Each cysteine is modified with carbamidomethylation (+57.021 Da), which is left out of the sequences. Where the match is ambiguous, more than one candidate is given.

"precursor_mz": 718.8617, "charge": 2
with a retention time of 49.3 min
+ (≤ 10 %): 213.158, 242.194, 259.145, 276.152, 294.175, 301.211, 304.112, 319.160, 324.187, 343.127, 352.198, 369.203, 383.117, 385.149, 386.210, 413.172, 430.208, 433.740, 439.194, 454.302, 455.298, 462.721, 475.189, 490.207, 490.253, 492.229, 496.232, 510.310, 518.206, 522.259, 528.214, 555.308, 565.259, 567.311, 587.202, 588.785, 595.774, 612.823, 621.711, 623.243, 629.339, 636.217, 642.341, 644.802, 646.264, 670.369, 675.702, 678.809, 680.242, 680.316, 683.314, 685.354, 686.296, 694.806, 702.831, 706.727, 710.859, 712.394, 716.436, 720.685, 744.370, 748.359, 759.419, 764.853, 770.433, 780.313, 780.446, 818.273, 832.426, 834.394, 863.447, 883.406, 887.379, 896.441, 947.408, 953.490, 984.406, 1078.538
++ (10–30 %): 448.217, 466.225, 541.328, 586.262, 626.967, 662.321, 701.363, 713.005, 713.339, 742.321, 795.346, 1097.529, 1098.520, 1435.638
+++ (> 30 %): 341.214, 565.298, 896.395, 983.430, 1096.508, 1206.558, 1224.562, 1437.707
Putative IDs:
#1 IVQLSTDDVFDGK (prob. 99%)
Calculated monoisotopic mass: 1435.7195 Da; Mass error: -7.4 ppm; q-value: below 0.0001; Neutral mass: 1435.709 Da
Assignments:
mz,ion
1224.562,y11
983.430,y9
341.214,b3
1206.558,y11-H2O
565.298,y5
896.395,y8
1096.508,y10
466.225,y4
662.321,y12^2
541.328,b5
795.346,y7
448.217,y4-H2O
680.316,y6
953.490,b9-H2O
304.112,int. STD
319.160,y3
213.158,b2
454.302,b4
324.187,b3-NH3

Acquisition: Proteolytic enzyme: trypsin.